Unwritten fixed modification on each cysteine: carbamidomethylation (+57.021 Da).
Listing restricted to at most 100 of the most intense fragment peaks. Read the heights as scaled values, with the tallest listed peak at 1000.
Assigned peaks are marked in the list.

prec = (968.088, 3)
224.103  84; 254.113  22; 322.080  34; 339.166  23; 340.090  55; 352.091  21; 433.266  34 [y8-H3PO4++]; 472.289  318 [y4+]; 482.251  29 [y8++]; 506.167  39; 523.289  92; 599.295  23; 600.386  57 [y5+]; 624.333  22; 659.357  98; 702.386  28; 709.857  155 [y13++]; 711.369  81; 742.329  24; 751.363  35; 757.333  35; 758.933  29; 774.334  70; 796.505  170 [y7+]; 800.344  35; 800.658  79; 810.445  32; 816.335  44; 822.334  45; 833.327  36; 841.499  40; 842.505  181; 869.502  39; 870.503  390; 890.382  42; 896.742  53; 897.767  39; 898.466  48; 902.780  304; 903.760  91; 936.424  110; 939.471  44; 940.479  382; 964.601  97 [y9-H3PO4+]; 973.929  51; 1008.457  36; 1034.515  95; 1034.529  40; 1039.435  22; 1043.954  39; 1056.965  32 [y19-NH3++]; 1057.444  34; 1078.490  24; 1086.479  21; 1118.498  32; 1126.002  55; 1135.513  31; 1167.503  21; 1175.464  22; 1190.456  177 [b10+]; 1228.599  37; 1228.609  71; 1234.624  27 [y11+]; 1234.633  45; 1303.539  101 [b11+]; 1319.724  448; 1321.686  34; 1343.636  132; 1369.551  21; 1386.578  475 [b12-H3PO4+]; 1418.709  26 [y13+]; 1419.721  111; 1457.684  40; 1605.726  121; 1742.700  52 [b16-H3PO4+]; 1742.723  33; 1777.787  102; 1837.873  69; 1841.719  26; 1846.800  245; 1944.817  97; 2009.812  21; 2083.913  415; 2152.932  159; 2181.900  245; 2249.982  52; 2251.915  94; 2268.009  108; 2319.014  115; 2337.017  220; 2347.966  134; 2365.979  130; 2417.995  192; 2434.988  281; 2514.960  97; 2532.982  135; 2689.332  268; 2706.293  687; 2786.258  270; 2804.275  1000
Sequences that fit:
1. DNEEREQSSDLT(+79.97)PSGDVS(+79.97)PVKPLSR, probability 90%
Modified residues: phosphorylation on T12 and phosphorylation on S18
Backbone bonds with an ion: 8 of 24

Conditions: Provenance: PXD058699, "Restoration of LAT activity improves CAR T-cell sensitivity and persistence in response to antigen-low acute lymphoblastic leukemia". In terms of species, the sample is from Homo sapiens. The study asks why CD22BBz CAR T-cells respond poorly to antigen-low leukemia, using SILAC phosphoproteomics. CD22BBz CAR Jurkat cells were co-incubated for 15 minutes with NALM6 cells expressing wild-type or low CD22. Heavy and light CAR-Jurkat cells were mixed per replicate, with label-flip in two of four replicates. The peptides result from digestion with trypsin. Instrument: Q Exactive HF-X. Fragments with a clear isotope pattern were recalculated as singly charged ions.